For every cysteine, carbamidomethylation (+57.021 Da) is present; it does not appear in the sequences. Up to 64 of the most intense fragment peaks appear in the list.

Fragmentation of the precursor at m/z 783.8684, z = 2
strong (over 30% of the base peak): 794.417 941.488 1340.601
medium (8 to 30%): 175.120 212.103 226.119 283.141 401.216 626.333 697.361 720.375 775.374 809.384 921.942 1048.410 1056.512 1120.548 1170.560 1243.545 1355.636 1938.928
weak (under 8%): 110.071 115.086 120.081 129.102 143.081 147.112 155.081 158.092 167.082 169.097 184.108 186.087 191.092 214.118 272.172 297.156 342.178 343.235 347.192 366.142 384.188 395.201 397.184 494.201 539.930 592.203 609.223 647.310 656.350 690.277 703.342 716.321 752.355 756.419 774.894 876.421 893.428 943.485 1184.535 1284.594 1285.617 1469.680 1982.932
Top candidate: PNANNDFPAPQPER - very strong, 99%
Chemical formula: C67H99N21O23; Intensity explained: 54%; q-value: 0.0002; Source protein: CCA-adding enzyme (cca, A0ABY3Z3M4); Protein positions: 2-15; Protein's organism: Streptomyces rimosus; Measured neutral mass: 1565.722 Da
Labelled peaks: y1 +R (175.120), y3 +PE (401.216), y5 +PQ (626.333), y6 +A (697.361), y7 +P (794.417), y8 +F (941.488), y9 +D (1056.512), y10 +N (1170.560), y11 +N (1284.594), y12 +A (1355.636), y13 +N (1469.680), b2 +PN (212.103), b3 +A (283.141), b4 +N (397.184), y1-NH3 (158.092), y3-NH3 (384.188), b5-NH3 (494.201), b6-NH3 (609.223), a2 (184.108), internal-PA (169.097), internal-NA (186.087), internal-PQ (226.119), internal-APQ (297.156), immonium F (120.081)

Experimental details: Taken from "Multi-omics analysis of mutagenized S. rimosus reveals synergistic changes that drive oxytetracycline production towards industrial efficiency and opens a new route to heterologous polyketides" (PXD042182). The specimen is from Streptomyces rimosus subsp. rimosus. The sample: material: cells. The peptides result from digestion with trypsin. The experiment used Q Exactive HF as its mass spectrometer. Where isotope peaks gave a fragment's charge, it was converted to its singly charged m/z.